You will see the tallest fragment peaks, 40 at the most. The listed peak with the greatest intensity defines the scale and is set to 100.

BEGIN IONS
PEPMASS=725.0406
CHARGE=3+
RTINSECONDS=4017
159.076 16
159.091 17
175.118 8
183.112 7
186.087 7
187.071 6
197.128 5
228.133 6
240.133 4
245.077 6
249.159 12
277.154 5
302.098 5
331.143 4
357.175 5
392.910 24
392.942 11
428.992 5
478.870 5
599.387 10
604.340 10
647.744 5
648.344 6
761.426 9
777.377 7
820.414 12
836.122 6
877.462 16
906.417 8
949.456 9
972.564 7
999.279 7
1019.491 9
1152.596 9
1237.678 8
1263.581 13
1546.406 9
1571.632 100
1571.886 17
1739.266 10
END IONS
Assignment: VQELTAQVNQLETDLSQTR, 90%
Chemical formula: C90H153N27O35
Precursor mass error: -1.0 ppm
Bonds covered: 6 of 18
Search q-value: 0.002
Protein match: Ribosome-binding protein 1 (Ribosome receptor protein) (MRRp), putative (A0A3Q0KSW7)
Organism: Schistosoma mansoni
Neutral mass: 2172.100 Da
Residues whose order the peaks leave open: V1-Q2, L4-L11, T13-D14, L15-T18
Marked peaks: y7 = 820.414 | y5 = 604.340 | y8 = 949.456 | y1 = 175.118 | b2 = 228.133 | b3 = 357.175

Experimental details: The biological source of the sample is Schistosoma mansoni. Recorded for this sample: material: esophageal fragment of adult worm; time: adult, 45 days after mouse infection. Proteolysis was carried out with trypsin. The instrument in this experiment was Q Exactive HF.